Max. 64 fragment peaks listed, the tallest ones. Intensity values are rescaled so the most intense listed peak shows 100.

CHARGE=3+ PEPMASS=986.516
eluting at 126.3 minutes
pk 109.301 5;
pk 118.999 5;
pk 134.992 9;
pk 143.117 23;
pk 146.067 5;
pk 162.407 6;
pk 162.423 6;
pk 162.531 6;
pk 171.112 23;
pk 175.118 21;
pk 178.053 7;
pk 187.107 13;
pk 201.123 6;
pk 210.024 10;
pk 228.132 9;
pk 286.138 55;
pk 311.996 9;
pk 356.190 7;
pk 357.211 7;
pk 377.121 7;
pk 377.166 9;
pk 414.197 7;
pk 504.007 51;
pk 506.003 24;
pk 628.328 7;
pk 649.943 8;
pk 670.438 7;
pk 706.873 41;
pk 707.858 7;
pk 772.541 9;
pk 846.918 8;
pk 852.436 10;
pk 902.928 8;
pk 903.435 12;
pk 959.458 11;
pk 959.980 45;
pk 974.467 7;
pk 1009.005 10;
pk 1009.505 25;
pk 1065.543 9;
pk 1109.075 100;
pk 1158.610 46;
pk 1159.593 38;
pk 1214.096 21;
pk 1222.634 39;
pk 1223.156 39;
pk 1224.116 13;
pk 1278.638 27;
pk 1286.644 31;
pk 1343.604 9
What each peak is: 175.118 y(1) | 706.873 y(11)++ | 902.928 y(14)++ | 1009.005 y(16)++ | 1065.543 y(17)++ | 1109.075 y(18)++ | 1158.610 y(19)++ | 1222.634 y(20)++ | 1286.644 y(21)++ | 171.112 b(2) | 286.138 b(3) | 143.117 a(2) | 187.107 VS internal | 201.123 SL internal | 228.132 VQ internal | 356.190 VQQ internal | 903.435 y(14)++ isotope | 1009.505 y(16)++ isotope
Match: GIDVQQVSLVINYDLPTNRENYIHR at M+1
Assignment confidence: 0.90
Other contenders: none found
Elemental formula: C130H206N38O41; Intensity explained: 52%; Bond coverage: 11 of 24; Observed mass: 2956.526 Da (M+1 peak)

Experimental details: The sample was obtained from Homo sapiens. Experimental condition: material: UPS1 protein standard spike-in; dose: 100 fmol UPS1; method: Q Exactive shotgun LC-MS/MS. Digestion enzyme: trypsin. The experiment used HCD for fragmentation.